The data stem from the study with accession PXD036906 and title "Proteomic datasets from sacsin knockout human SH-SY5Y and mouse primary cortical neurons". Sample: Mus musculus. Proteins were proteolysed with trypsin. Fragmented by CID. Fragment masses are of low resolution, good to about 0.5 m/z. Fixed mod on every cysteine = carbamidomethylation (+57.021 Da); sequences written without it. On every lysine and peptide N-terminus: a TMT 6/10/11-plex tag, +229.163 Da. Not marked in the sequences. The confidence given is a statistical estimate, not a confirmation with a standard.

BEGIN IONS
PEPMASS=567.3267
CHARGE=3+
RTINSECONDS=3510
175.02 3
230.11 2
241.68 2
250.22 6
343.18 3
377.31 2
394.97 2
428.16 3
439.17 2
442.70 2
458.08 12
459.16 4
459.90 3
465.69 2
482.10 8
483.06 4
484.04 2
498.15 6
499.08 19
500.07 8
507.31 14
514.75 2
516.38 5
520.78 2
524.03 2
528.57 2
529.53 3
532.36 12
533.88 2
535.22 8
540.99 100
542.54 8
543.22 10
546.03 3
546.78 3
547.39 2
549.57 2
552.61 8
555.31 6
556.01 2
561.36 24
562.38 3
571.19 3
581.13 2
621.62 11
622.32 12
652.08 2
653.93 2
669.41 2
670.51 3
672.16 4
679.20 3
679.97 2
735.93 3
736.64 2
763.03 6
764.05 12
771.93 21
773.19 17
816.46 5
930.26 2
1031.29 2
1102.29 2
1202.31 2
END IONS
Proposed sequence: LDLTGSGGTAVPARR
Probability: 99%
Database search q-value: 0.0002; Source protein: Heat shock 70 kDa protein 12A (Hspa12a, Q8K0U4); Residues whose order the peaks leave open: G5-S6, P12-R14
Ion assignments: 561.36 parent-H2O 3+, 499.08 y4, 507.31 b9-H2O 2+, 622.32 y13 2+, 458.08 b2, 543.22 a3, 482.10 y4-NH3, 500.07 y4 iso1, 816.46 b6, 672.16 b4, 459.16 b2 iso1, 679.20 y14 2+, 175.02 y1, 343.18 b1, 571.19 b3, 514.75 y11 2+, 442.70 y9 2+, 1102.29 b10, 669.41 y6, 465.69 b8 2+, 930.26 b8, 1031.29 b9